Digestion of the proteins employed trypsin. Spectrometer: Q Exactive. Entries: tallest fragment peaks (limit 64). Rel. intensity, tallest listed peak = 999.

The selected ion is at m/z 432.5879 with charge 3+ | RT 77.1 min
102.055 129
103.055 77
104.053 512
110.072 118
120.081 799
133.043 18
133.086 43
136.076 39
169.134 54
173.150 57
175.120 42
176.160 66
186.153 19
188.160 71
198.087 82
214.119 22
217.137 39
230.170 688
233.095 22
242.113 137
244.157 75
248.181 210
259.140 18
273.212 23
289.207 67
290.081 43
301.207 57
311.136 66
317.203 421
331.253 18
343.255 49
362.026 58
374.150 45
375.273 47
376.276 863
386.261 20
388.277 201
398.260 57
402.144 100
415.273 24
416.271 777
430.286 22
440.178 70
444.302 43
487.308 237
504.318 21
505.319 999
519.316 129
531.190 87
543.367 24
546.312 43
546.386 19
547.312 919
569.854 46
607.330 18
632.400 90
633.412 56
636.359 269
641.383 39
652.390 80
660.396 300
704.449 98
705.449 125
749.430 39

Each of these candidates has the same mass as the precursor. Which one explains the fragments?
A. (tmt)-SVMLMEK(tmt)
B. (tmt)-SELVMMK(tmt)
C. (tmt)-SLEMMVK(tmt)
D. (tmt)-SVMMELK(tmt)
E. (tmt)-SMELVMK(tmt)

A fits best. Count the b and y ions that match: 7 for A, 2 for B, 3 for C, 5 for D and 2 for E.

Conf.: firm
Peak annotations:
- 376.276: y1
- 505.319: y2
- 636.359: y3
- 317.203: b1
- 416.271: b2
- 547.312: b3
- 660.396: b4
- 487.308: y2-H2O
- 244.157: y2-H2O(2+)
- 398.260: b2-H2O
- 289.207: a1
- 388.277: a2
- 519.316: a3
- 632.400: a4
- 102.055: E immonium
- 104.053: M immonium
- 230.170: intact tag